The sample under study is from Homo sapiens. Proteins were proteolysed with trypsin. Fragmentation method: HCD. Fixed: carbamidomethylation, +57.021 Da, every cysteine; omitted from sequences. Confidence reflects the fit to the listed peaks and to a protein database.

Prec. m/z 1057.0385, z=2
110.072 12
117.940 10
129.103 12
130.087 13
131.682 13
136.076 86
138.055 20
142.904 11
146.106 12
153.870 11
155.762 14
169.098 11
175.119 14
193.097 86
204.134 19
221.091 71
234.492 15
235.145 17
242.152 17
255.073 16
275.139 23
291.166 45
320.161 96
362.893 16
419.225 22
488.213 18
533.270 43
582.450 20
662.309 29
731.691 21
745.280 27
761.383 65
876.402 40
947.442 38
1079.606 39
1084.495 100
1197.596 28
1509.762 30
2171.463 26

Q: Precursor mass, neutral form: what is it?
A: Neutral mass = 2 × (m/z − 1.00728) = 2112.062 Da.

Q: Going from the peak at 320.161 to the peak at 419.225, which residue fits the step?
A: The gap is 99.064, which matches valine (V), residue mass 99.068.

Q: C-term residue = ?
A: Lysine, K.

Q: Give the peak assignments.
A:
ion	m/z
y2 +GK	204.134
y3 +S	291.166
y5 +NQ	533.270
y6 +E	662.309
y7 +V	761.383
y8 +D	876.402
y9 +A	947.442
y10 +H	1084.495
y11 +L	1197.596
y14 +ALQ	1509.762
b2 +GY	221.091
b3 +V	320.161
b4 +V	419.225
y1-H2O	129.103
y1-NH3	130.087
a2	193.097
internal LQ	242.152
immonium H	110.072
immonium Y	136.076

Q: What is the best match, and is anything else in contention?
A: GYVVGQALQLHADVENQSGK (prob. 99%)

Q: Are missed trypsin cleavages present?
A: None.

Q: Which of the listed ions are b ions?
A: b2, b3 and b4.

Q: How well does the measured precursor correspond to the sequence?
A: +1.2 ppm, based on a calculated m/z of 1057.0373.